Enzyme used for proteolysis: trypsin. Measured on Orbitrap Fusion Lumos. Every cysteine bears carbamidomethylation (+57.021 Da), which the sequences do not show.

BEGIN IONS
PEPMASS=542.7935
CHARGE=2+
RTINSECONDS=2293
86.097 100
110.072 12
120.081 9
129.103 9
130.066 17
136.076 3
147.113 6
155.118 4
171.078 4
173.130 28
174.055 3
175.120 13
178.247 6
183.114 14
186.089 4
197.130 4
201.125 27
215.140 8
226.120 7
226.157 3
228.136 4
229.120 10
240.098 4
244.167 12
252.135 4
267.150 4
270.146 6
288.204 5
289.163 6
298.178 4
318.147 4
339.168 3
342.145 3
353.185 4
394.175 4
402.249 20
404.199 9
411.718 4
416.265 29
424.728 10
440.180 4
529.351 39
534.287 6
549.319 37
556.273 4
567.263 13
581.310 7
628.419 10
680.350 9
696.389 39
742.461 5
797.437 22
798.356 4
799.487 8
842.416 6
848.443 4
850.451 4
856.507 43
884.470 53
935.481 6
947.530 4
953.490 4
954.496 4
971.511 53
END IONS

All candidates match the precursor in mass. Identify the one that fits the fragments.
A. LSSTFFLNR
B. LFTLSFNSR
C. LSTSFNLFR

A. Count of matched b and y ions: 9 for A, 2 for B and 6 for C.

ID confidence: high, 99%
Assignments: 86.097 [immonium L/I]; 120.081 [immonium F]; 173.130 [a2]; 175.120 [y1]; 183.114 [b2-H2O]; 201.125 [b2]; 228.136 [internal-LN]; 270.146 [b3-H2O]; 289.163 [y2]; 402.249 [y3]; 534.287 [parent-NH3^2]; 549.319 [y4]; 696.389 [y5]; 797.437 [y6]; 884.470 [y7]; 953.490 [y8-H2O]; 971.511 [y8]
Apparently also in the isolation window: LDGGNVLGALR [z=2] - 229.120 [b2]; 288.204 [y2]; 416.265 [y4]; 529.351 [y5]; 556.273 [b6]; 628.419 [y6]; 742.461 [y7]; 799.487 [y8]; 856.507 [y9]